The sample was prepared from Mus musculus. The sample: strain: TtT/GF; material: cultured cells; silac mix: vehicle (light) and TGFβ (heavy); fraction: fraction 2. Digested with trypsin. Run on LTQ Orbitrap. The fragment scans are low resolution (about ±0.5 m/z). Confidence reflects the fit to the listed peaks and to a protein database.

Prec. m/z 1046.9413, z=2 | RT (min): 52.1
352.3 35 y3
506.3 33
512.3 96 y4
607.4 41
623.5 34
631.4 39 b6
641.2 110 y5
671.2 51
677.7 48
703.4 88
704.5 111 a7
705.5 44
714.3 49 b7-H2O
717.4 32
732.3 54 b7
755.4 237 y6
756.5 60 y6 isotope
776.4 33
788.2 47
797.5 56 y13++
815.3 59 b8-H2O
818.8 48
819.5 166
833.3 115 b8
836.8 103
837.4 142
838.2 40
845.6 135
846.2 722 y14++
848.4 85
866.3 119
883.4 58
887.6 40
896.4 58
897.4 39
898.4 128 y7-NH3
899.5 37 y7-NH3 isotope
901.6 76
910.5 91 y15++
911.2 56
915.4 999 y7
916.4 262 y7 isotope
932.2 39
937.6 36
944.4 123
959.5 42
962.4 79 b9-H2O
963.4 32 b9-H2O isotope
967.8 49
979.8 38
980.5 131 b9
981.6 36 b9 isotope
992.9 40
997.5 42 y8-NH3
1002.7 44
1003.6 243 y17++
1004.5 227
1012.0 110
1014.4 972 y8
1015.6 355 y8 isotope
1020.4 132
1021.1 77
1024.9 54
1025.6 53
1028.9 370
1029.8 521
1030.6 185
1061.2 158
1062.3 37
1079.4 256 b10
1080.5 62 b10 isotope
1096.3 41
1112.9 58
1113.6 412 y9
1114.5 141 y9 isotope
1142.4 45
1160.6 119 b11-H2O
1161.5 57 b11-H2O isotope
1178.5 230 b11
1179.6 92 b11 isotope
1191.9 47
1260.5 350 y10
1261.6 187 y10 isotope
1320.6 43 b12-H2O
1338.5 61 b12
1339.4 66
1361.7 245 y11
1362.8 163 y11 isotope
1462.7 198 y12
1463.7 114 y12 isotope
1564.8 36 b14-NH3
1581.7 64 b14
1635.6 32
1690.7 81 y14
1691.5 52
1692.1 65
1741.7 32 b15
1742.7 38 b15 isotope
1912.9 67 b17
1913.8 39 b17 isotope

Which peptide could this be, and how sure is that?
1. SADEPMTTFVVC(cam)NEC(cam)GNR(+6) (confident)

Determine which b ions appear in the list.
b6, b7, b8, b9, b10, b11, b12, b14, b15 and b17.

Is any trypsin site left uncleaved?
It has none.